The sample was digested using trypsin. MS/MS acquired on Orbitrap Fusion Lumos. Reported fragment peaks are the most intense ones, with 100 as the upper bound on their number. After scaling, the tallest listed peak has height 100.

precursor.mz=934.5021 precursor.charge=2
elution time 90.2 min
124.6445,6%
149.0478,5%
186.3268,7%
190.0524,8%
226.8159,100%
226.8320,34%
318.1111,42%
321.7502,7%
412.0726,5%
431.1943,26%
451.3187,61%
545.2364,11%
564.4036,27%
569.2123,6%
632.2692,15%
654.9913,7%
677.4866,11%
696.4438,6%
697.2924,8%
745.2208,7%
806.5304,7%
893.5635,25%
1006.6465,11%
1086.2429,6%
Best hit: [+42.0106]-M[+15.9949]QLNSTEISELIK[+304.2071] - confident
Molecular formula: C74[13C]7H139N17[15N]2O28S
Precursor error: -2.0 ppm
Intensity explained: 54%
Cleavages seen: 11 of 12
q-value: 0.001
Order not fixed by the main ion series: T6-E7
Peak assignments: 190.0524 = b1, 318.1111 = b2, 431.1943 = b3, 451.3187 = y1, 545.2364 = b4, 564.4036 = y2, 632.2692 = b5, 677.4866 = y3, 806.5304 = y4, 893.5635 = y5, 1006.6465 = y6